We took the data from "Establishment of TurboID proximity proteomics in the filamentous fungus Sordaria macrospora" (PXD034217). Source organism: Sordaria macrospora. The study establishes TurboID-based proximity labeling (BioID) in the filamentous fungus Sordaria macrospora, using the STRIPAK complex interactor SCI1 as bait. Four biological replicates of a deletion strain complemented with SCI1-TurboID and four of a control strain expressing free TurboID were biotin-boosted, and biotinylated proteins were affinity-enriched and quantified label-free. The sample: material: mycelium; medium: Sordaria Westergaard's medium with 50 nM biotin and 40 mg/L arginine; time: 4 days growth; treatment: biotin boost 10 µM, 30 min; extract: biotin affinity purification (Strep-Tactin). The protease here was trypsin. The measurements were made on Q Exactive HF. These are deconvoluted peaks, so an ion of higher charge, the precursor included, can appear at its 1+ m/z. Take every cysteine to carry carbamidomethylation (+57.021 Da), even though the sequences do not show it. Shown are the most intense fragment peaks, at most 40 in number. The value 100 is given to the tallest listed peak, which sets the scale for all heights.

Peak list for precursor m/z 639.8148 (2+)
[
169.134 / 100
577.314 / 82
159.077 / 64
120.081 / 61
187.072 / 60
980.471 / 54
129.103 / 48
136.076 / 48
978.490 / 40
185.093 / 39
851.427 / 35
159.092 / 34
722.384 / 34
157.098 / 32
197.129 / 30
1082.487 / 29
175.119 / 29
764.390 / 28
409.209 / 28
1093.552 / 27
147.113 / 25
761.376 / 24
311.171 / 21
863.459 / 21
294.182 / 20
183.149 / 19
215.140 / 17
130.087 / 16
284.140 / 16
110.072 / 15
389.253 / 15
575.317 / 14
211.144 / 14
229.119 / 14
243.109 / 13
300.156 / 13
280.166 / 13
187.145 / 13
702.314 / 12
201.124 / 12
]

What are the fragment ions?
147.11 → y1
294.18 → y2
577.31 → y4
1082.49 → y8
197.13 → b2
311.17 → b3
702.31 → b6
129.10 → y1-H2O
130.09 → y1-NH3
169.13 → a2
120.08 → Imm-F
159.09 → Imm-W

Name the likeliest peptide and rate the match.
PVNFEDPWFK - 0.99